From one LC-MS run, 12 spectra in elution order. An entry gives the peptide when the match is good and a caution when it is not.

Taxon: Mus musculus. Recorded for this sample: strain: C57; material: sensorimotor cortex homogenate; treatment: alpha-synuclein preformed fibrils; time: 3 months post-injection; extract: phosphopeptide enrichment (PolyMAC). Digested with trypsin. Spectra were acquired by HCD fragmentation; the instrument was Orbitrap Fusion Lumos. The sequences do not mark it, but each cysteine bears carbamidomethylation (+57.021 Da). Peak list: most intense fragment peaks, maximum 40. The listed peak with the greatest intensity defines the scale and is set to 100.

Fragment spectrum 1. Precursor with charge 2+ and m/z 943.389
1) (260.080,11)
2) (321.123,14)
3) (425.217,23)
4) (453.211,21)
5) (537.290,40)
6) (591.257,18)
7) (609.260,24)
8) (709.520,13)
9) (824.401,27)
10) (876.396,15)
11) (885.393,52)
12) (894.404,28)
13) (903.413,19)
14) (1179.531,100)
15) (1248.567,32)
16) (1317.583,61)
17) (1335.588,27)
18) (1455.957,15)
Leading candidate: VSEHSS(+79.97)PEEEASPHQR
Conf.: 90%
PTMs: phosphorylation on S6
Molecular formula: C73H113N24O33P
Bonds covered: 4 of 15
Organism: Mus musculus
Assignments: a4 (425.217) | b4 (453.211) | y4 (537.290) | b6-H3PO4 (609.260) | y7 (824.401) | precursor-H3PO4++ (894.404) | y10 (1179.531) | y11-H3PO4 (1248.567) | y12-H3PO4 (1335.588)

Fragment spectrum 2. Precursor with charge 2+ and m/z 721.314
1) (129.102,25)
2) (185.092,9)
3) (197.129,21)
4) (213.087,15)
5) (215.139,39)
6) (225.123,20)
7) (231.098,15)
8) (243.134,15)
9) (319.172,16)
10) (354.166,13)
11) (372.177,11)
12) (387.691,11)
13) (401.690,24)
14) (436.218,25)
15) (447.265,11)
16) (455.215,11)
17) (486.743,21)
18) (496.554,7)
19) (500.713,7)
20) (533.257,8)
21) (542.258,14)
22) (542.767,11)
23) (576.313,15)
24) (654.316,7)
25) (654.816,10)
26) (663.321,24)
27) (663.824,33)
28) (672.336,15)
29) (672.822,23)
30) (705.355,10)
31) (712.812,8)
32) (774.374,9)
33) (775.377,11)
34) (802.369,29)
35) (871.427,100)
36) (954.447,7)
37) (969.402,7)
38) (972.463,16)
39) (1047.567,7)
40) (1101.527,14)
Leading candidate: ELETPS(+79.97)EEKSGR
Conf.: 99%
PTMs: phosphorylation on S6
Molecular formula: C55H93N16O27P
Bonds covered: 7 of 11
Organism: Mus musculus
Assignments: int(ET-H2O) (213.087) | a2 (215.139) | b2-H2O (225.123) | int(ET) (231.098) | b2 (243.134) | y3 (319.172) | b3-H2O (354.166) | b3 (372.177) | y7-H3PO4++ (387.691) | y8-H3PO4++ (436.218) | y4 (447.265) | b4-H2O (455.215) | y9-H3PO4++ (486.743) | y5 (576.313) | precursor-H3PO4++ (672.336) | y6 (705.355) | y7-H3PO4 (774.374) | y8-H3PO4 (871.427) | y8 (969.402) | y9-H3PO4 (972.463) | y10-H3PO4 (1101.527)

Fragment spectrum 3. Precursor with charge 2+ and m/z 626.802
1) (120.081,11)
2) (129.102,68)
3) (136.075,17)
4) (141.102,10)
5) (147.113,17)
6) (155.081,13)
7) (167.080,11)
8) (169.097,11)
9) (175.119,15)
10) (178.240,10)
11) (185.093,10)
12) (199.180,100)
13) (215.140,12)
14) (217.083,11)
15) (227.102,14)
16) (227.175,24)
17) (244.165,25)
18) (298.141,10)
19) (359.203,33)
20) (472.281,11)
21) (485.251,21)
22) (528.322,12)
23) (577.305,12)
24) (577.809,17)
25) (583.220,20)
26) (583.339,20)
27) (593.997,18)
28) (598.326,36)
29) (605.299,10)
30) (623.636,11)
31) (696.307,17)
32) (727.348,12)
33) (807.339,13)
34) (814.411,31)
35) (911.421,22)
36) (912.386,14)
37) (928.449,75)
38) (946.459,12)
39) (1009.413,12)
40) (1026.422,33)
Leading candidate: LINSELGS(+79.97)PSR
Conf.: 98%
PTMs: phosphorylation on S8
Molecular formula: C49H86N15O21P
Bonds covered: 6 of 10
Organism: Mus musculus
Assignments: int(PS-H2O) (167.080) | y1 (175.119) | int(PS) (185.093) | a2 (199.180) | int(SE) (217.083) | b2 (227.175) | y3 (359.203) | y5-H3PO4 (485.251) | precursor-H3PO4++ (577.809) | y5 (583.220) | y6-H3PO4 (598.326) | y6 (696.307) | y7-H2O (807.339) | y8-H3PO4 (814.411) | y8 (912.386) | y9-H3PO4 (928.449) | y9 (1026.422)

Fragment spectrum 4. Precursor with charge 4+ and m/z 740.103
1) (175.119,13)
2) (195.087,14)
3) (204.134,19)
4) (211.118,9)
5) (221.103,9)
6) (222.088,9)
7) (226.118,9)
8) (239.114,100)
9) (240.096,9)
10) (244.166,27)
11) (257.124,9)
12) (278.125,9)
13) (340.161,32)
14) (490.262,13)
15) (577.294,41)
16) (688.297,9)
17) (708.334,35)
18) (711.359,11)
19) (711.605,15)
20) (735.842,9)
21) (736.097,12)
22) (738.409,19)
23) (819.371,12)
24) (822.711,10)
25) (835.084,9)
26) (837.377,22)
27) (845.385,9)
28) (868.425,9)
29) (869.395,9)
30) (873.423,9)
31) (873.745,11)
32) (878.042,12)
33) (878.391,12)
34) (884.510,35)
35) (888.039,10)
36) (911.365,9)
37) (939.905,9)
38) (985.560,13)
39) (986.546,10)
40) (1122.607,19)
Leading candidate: THTPS(+79.97)PTSPKSNS(+79.97)PQKHTPVLELEGK
Conf.: 25%
Not ruled out: THTPSPTS(+79.97)PKSNS(+79.97)PQKHTPVLELEGK 20%; THTPS(+79.97)PTS(+79.97)PKSNSPQKHTPVLELEGK 20%; THTPS(+79.97)PTSPKS(+79.97)NSPQKHTPVLELEGK 5%
Same sequence; the site is what is uncertain.
Assignments for the first candidate: y2 (204.134) | a2 (211.118) | b2-H2O (221.103) | int(PQ) (226.118) | b2 (239.114) | b3 (340.161) | precursor-NH3++++ (735.842) | precursor-NH3++++ 13C (736.097) | y13++ (738.409) | b16-H3PO4++ (869.395) | y23+++ (873.423) | y8 (884.510) | y9 (985.560) | y10 (1122.607)

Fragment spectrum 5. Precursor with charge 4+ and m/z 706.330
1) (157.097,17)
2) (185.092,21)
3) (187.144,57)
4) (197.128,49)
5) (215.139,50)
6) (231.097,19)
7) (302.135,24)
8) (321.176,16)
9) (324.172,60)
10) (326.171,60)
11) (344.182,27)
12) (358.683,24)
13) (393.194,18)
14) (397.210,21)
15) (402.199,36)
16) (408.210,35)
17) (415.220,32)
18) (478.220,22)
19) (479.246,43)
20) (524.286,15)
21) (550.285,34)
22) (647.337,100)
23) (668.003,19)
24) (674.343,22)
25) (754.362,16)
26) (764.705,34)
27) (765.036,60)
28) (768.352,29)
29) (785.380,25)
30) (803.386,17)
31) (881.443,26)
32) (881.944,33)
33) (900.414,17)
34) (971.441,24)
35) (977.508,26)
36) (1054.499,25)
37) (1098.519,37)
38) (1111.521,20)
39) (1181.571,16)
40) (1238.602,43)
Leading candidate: LTEAPSCSVSISHVGPIADSS(+79.97)PAASSSK
Conf.: 80%
Assignments: int(VG) (157.097) | int(PS) (185.092) | a2 (187.144) | b2-H2O (197.128) | b2 (215.139) | int(TE) (231.097) | int(TEA) (302.135) | y3 (321.176) | y7++ (324.172) | b3-H2O (326.171) | b3 (344.182) | y8-H3PO4++ (358.683) | b4-H2O (397.210) | y9-H3PO4++ (402.199) | y4 (408.210) | b4 (415.220) | y5 (479.246) | y6 (550.285) | y7 (647.337) | b15-H2O++ (754.362) | y9-H3PO4 (803.386)

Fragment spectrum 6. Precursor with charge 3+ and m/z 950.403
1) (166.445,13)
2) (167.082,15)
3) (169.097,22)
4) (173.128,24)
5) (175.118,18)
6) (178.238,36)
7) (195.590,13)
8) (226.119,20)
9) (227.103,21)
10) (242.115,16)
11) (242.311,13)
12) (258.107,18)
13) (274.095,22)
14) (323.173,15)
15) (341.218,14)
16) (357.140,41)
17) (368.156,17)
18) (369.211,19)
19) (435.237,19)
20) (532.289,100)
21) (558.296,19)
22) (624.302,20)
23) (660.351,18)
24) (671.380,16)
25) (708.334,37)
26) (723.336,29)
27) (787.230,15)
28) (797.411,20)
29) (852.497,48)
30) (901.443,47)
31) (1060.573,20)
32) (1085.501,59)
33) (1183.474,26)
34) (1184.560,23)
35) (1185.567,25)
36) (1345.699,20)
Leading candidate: TVSVEGDAPGSDLS(+79.97)TAVDS(+79.97)PGSQPPYR
Conf.: 25%
Not ruled out: TVS(+79.97)VEGDAPGSDLSTAVDS(+79.97)PGSQPPYR 25%; TVSVEGDAPGS(+79.97)DLSTAVDS(+79.97)PGSQPPYR 15%; T(+79.97)VSVEGDAPGSDLSTAVDS(+79.97)PGSQPPYR 15%
Same sequence; the site is what is uncertain.
Assignments for the first candidate: a2 (173.128) | y1 (175.118) | int(APG) (226.119) | int(PGS) (242.115) | int(QPP) (323.173) | int(PGSD) (357.140) | b4-H2O (369.211) | y3 (435.237) | y4 (532.289) | y5 (660.351) | y8 (901.443) | y10-H3PO4 (1085.501) | y10 (1183.474) | y11-H3PO4 (1184.560) | y11-H3PO4 13C (1185.567)

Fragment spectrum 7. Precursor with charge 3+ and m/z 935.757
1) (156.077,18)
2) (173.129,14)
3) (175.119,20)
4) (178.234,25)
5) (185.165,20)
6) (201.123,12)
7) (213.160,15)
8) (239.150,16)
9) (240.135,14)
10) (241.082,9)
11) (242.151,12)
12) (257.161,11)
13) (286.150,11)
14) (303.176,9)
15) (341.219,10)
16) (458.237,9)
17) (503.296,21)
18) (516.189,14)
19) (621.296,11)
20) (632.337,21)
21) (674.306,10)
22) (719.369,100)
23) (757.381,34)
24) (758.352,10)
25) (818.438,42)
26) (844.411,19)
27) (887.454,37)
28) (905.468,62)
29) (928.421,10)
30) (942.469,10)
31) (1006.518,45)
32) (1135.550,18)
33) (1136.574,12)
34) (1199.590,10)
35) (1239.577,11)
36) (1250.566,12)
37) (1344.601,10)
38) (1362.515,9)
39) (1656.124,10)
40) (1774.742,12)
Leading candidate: VLQKPS(+79.97)VFGSDSDDDETSVSESLQR
Conf.: 55%
Not ruled out: VLQKPSVFGS(+79.97)DSDDDETSVSESLQR 25%; VLQKPSVFGSDS(+79.97)DDDETSVSESLQR 20%
Same sequence; the site is what is uncertain.
Organism: Mus musculus
Assignments for the first candidate: int(SL-CO) (173.129) | y1 (175.119) | a2 (185.165) | int(SL) (201.123) | b2 (213.160) | int(LQ) (242.151) | int(QK) (257.161) | y2-NH3 (286.150) | y2 (303.176) | b3 (341.219) | y4 (503.296) | y5 (632.337) | y12-H2O++ (674.306) | y6 (719.369) | y7 (818.438) | y8-H2O (887.454) | y8 (905.468) | y9 (1006.518) | y10 (1135.550) | y24-H2O++ (1344.601)

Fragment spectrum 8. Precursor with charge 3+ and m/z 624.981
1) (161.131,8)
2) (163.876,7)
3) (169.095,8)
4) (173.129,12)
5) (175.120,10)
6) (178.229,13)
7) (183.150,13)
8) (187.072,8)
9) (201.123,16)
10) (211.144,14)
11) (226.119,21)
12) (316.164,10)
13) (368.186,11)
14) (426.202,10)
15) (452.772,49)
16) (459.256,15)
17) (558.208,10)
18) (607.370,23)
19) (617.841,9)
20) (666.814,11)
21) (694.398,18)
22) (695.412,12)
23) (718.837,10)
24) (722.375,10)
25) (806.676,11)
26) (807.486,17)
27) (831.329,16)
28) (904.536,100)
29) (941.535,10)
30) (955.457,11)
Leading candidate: S(+79.97)DSQASLTVPLSPHVVR
Conf.: 30%
Not ruled out: SDS(+79.97)QASLTVPLSPHVVR 25%; SDSQAS(+79.97)LTVPLSPHVVR 25%; SDSQASLT(+79.97)VPLSPHVVR 10%
Same sequence; the site is what is uncertain.
Organism: Mus musculus
Assignments for the first candidate: int(SL-CO) (173.129) | y1 (175.120) | int(PL-CO) (183.150) | int(SL) (201.123) | int(PL) (211.144) | y8++ (452.772) | y5 (607.370) | y6 (694.398) | y7 (807.486) | y8 (904.536)

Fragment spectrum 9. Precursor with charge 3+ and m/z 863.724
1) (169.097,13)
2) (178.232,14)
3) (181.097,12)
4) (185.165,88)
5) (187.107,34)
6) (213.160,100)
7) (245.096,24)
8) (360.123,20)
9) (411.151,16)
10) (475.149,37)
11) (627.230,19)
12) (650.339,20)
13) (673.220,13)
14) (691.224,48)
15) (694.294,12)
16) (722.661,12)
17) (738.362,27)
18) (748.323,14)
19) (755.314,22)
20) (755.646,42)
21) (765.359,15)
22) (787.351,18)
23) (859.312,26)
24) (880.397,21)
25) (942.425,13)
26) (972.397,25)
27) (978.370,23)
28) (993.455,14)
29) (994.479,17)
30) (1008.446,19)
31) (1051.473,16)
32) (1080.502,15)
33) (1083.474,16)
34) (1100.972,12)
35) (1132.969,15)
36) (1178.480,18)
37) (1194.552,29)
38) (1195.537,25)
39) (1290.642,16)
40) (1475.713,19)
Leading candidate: LVLPM(+15.99)DDSEPALNSLDDTRHS(+79.97)PA
Conf.: 80%
Not ruled out: LVLPM(+15.99)DDSEPALNSLDDT(+79.97)RHSPA 10%
Same sequence; the site is what is uncertain.
Organism: Mus musculus
Assignments for the first candidate: y2-H2O (169.097) | a2 (185.165) | y2 (187.107) | b2 (213.160) | int(PM(+15.99)) (245.096) | int(PM(+15.99)D) (360.123) | int(PM(+15.99)DD) (475.149) | y6-H3PO4 (650.339) | int(PM(+15.99)DDSE) (691.224) | y14-H3PO4++ (738.362) | y20+++ (755.314) | y20+++ 13C (755.646) | y7-H3PO4 (765.359) | y14++ (787.351) | y8-H3PO4 (880.397) | y8 (978.370) | y10-H3PO4 (1080.502) | y20-H3PO4++ (1083.474) | y10 (1178.480) | y11-H3PO4 (1194.552) | y14-H3PO4 (1475.713)

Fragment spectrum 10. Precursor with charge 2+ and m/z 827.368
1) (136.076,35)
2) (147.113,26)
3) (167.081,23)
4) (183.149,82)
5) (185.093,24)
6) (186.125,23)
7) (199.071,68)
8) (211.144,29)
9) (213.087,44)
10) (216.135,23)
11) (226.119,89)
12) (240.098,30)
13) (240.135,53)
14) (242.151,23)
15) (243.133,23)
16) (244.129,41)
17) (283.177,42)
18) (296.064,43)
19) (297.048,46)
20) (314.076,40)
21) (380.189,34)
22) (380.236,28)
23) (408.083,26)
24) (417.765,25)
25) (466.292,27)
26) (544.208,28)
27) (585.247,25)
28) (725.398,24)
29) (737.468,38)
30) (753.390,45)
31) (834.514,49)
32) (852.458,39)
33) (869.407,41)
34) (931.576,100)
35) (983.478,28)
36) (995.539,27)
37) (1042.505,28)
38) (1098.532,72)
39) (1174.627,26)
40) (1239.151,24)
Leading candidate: EIHPYLVMDLEQS(+79.97)
Conf.: 98%
PTMs: phosphorylation on S13
Molecular formula: C70H109N16O26PS
Bonds covered: 6 of 12
Organism: Mus musculus
Assignments: imm(Y) (136.076) | b2 (243.133) | y2-H2O (296.064) | y2-NH3 (297.048) | y2 (314.076) | b3 (380.189) | a6 (725.398) | b6 (753.390) | b7 (852.458) | b9 (1098.532)

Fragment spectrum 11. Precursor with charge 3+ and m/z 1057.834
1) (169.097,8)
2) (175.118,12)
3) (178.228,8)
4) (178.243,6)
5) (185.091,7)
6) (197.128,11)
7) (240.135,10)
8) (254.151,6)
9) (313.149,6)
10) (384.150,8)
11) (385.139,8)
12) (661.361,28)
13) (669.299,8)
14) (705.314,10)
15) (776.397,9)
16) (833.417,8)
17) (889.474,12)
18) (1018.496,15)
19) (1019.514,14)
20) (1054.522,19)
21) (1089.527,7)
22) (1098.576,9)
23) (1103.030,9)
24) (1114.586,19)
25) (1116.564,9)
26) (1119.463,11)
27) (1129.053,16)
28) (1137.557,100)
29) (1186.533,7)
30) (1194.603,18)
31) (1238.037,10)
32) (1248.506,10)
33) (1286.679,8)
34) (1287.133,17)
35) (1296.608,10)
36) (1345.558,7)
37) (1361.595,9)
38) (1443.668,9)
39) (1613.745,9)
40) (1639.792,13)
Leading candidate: QDGTVWIPS(+79.97)PSRQPVFYDELDAASGSLR
Conf.: 90%
PTMs: phosphorylation on S9
Molecular formula: C137H208N37O48P
Bonds covered: 10 of 27
Organism: Mus musculus
Assignments: y1 (175.118) | int(PS) (185.091) | int(PV) (197.128) | b4-H2O (384.150) | b4-NH3 (385.139) | y7 (661.361) | b6-H2O (669.299) | y8 (776.397) | y9 (889.474) | y19++ (1054.522) | y21-H3PO4++ (1137.557) | y21++ (1186.533) | b11 (1248.506) | y23-H3PO4++ (1287.133) | y12 (1296.608) | b24-H2O++ (1361.595) | y13 (1443.668) | y15 (1639.792)

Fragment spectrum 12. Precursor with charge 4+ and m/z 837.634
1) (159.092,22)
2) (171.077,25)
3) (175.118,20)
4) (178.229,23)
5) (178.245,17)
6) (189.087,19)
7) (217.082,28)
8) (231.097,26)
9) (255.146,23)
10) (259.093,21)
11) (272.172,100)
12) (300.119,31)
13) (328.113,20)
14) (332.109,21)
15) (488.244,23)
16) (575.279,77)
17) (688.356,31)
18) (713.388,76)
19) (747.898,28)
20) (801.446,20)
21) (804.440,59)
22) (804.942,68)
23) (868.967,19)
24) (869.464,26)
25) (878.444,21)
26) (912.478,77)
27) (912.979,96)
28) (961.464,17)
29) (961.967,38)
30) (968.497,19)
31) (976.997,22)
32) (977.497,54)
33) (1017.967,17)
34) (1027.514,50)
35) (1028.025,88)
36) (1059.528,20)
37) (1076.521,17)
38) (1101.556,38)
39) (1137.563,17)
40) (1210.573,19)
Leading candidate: STEESLSEDAFTESELS(+79.97)PIREELLSSEPR
Conf.: 99%
PTMs: phosphorylation on S17
Molecular formula: C137H220N35O60P
Bonds covered: 11 of 28
Organism: Mus musculus
Assignments: b2-H2O (171.077) | y1 (175.118) | b2 (189.087) | int(ES) (217.082) | int(TE) (231.097) | y2-NH3 (255.146) | int(EE) (259.093) | y2 (272.172) | b3-H2O (300.119) | int(SED) (332.109) | y4 (488.244) | y5 (575.279) | y6 (688.356) | y12++ (713.388) | y13-H3PO4++ (747.898) | y7 (801.446) | y14-H3PO4++ (804.440) | y14-H3PO4++ 13C (804.942) | y15-H3PO4++ (868.967) | y15-H3PO4++ 13C (869.464) | y8-H2O (912.478) | y16++ (961.464) | y16++ 13C (961.967) | y17-H3PO4++ (976.997) | y18-H3PO4++ (1027.514) | y18-H3PO4++ 13C (1028.025) | y9 (1059.528) | y18++ (1076.521)